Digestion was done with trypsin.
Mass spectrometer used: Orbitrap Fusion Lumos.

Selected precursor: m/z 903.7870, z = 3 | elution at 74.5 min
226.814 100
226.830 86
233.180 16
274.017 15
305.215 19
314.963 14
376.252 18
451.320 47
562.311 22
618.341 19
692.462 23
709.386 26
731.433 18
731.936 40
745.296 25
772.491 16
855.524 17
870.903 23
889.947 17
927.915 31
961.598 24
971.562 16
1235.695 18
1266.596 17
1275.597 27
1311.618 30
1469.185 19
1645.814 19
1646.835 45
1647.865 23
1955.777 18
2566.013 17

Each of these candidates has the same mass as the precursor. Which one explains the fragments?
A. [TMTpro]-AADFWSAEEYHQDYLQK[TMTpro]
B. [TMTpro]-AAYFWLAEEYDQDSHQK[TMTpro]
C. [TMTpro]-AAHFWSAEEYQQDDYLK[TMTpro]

A, peptide [TMTpro]-AADFWSAEEYHQDYLQK[TMTpro].

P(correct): 99%
Ions assigned:
m/z 451.32: y1
m/z 692.46: y3
m/z 855.52: y4
m/z 618.34: y7 2+
m/z 376.25: b1
m/z 562.31: b3
m/z 709.39: b4
m/z 1311.62: b9
m/z 927.92: b13 2+
m/z 305.22: whole tag